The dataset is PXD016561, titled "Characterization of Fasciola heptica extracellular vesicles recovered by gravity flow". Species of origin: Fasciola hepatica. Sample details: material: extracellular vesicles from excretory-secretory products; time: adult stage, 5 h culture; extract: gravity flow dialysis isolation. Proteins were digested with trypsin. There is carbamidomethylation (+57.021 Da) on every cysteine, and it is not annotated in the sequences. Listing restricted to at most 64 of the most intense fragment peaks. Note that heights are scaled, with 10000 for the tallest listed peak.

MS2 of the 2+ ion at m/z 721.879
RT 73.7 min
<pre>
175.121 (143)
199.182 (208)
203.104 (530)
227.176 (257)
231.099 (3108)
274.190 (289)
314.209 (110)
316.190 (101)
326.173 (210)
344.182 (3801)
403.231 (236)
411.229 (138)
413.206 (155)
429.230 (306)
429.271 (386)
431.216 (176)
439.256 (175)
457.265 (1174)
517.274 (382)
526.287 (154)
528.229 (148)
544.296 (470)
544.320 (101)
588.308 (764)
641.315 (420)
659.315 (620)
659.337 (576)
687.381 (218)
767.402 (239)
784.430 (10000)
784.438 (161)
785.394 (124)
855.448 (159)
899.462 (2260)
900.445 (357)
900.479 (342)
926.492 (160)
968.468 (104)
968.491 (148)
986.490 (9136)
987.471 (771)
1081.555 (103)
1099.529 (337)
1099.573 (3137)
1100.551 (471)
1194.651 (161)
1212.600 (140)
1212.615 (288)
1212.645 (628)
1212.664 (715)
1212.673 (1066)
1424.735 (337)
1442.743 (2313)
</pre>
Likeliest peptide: TELLSDPVANEVR 99%
Modified residues: none
Monoisotopic mass: 1441.7413 Da
From protein: Myoferlin (D915_000973, A0A4E0RXP6)
Location: 28-40
Protein's organism: Fasciola hepatica
Measured neutral mass: 1441.743 Da
Residues the ladder does not order: T1-E2
Peak identities: 784.430 [y7+] | 986.490 [y9+] | 344.182 [b3+] | 1099.573 [y10+] | 231.099 [b2+] | 1442.743 [precursor+] | 899.462 [y8+] | 457.265 [b4+] | 588.308 [y5+] | 1212.664 [y11+] | 659.315 [b6+] | 203.104 [a2+] | 544.296 [b5+] | 641.315 [b6-H2O+] | 429.271 [a4+] | 517.274 [y4+] | 274.190 [y2+] | 227.176 [int. LL] | 767.402 [y7-NH3+] | 403.231 [y3+] | 687.381 [y6+] | 326.173 [b3-H2O+] | 199.182 [int. LL-CO] | 439.256 [b4-H2O+] | 1194.651 [y11-H2O+] | 926.492 [b9+] | 855.448 [b8+] | 413.206 [int. LSDP] | 526.287 [b5-H2O+] | 175.121 [y1+] | 314.209 [int. LLS] | 968.468 [y9-H2O+] | 1081.555 [y10-H2O+] | 316.190 [a3+]